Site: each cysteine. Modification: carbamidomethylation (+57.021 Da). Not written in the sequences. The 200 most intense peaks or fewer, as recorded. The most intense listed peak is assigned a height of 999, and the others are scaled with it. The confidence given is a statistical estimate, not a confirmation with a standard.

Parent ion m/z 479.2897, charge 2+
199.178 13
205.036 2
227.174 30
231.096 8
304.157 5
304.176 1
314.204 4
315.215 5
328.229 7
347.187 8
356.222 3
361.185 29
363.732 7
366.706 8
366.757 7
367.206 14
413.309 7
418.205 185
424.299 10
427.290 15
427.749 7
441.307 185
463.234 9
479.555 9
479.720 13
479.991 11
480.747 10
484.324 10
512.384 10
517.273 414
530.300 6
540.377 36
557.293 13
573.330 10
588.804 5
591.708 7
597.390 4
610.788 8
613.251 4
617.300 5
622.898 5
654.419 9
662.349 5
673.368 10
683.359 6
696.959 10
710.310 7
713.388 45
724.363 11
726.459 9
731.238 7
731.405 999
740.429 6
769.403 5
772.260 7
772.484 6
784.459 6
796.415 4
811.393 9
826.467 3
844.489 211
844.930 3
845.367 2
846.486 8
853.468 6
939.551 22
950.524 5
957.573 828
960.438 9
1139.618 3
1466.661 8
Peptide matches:
* IIK[+86.0368]VGGER | very likely, 90%
Mods: hydroxyisobutyrylation on K3 | Chemical formula: C42H76N12O13 | Precursor mass error: -0.7 ppm | Share of listed intensity explained: 88% | Backbone bonds with an ion: 6 of 7 | Protein match: Actin-related protein 2 (Actr2, P61161) | Location: 251-258 | Organism: Mus musculus | Measured neutral mass: 956.565 Da | Stretches of unproven order: E7-R8
What each peak is:
  731.41 y6
  957.57 parent
  517.27 y5
  844.49 y7
  418.21 y4
  441.31 b3
  713.39 y6-H2O
  540.38 b4
  227.17 b2
  361.19 y3
  427.29 IK[+86.0368]V internal
  199.18 a2
  512.38 a4
  654.42 b6
  413.31 a3
  304.16 y2
  597.39 b5

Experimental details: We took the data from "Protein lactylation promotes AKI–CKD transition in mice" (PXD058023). The biological source of the sample is Mus musculus. Sample details: material: kidney. The peptides result from digestion with trypsin. The instrument in this experiment was timsTOF Pro. Fragment peaks have been charge-reduced to 1+ wherever their charge could be determined.